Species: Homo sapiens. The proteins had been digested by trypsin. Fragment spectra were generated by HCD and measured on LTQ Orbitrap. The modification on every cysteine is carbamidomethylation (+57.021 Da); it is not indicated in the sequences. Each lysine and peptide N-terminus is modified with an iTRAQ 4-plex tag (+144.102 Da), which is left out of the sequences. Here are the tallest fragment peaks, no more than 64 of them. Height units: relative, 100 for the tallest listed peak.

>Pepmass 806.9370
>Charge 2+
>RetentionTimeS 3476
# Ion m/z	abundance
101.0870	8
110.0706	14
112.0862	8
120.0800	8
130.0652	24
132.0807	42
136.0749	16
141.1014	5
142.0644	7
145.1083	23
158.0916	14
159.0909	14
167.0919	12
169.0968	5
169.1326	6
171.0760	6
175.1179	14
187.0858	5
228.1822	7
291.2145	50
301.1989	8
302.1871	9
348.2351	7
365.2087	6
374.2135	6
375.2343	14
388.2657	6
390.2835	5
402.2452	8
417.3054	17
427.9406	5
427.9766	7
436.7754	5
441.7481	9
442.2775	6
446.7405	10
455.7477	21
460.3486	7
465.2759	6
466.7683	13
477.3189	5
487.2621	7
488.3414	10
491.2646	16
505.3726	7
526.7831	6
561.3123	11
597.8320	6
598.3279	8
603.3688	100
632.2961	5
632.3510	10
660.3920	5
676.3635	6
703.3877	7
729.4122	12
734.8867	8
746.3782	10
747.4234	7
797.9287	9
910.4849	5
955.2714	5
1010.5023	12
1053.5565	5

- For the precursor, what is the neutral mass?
  1611.859 Da = 2 × (m/z − 1.00728).

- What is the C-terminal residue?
  Arginine (R).

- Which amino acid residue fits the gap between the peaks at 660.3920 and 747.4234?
  The interval measures 87.0314 and matches serine (S), residue mass 87.0320.

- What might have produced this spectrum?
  {"KADGSYAAWLSR": 0.99}

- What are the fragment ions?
  m/z 175.1179: y1
m/z 375.2343: y3
m/z 561.3123: y4
m/z 632.3510: y5
m/z 703.3877: y6
m/z 1010.5023: y9
m/z 417.3054: b1
m/z 488.3414: b2
m/z 603.3688: b3
m/z 660.3920: b4
m/z 747.4234: b5
m/z 910.4849: b6
m/z 455.7477: b6++
m/z 491.2646: b7++
m/z 526.7831: b8++
m/z 676.3635: b10++
m/z 158.0916: y1-NH3
m/z 729.4122: b5-H2O
m/z 446.7405: b6-H2O++
m/z 460.3486: a2
m/z 797.9287: precursor-H2O++
m/z 112.0862: imm. R-NH3
m/z 136.0749: imm. Y
m/z 159.0909: imm. W
m/z 145.1083: intact tag